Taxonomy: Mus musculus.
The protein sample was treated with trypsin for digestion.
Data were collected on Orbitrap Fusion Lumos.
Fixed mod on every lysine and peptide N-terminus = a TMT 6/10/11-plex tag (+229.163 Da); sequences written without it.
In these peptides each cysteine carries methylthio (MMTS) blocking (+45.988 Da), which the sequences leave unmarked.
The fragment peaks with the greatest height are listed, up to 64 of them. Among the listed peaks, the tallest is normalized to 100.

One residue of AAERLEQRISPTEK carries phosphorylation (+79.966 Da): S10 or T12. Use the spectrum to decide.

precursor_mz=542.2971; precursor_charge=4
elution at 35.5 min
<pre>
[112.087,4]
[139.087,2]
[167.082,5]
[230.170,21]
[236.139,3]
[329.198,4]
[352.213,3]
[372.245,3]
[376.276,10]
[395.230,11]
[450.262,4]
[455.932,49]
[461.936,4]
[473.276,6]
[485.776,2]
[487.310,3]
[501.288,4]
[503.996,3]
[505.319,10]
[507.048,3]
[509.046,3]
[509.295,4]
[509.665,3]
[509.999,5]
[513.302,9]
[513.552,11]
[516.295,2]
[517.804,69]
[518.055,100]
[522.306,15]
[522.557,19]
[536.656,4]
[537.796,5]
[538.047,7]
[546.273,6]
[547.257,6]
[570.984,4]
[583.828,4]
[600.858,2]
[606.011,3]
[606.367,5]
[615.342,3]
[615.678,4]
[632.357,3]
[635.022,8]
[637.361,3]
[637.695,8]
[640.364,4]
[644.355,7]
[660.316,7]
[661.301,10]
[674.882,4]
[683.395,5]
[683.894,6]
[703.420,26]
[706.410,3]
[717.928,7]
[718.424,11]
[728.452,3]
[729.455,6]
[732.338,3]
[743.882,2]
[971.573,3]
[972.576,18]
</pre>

Evidence: y4++ at 352.213, y3 at 606.367 and y4 at 703.420. Fits S10. Does not fit T12. Position of the modification: S10. Written out: AAERLEQRIS[Phospho]PTEK.

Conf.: 99%
Fragment annotation:
* 518.055 = prec-H3PO4++++ isotope
* 517.804 = prec-H3PO4++++
* 703.420 = y4
* 230.170 = whole tag
* 395.230 = b8+++
* 505.319 = y2
* 376.276 = y1
* 538.047 = prec-NH3++++
* 683.894 = b10-H3PO4++ isotope
* 606.367 = y3
* 537.796 = prec-H2O++++
* 683.395 = b10-H3PO4++
* 450.262 = b6++
* 583.828 = b8-NH3++
* 329.198 = b4++
* 501.288 = b3
* 640.364 = b4-NH3
* 112.087 = R-NH3 immonium
* 352.213 = y4++
* 372.245 = b2
* 487.310 = y2-H2O
* 706.410 = y10-H3PO4++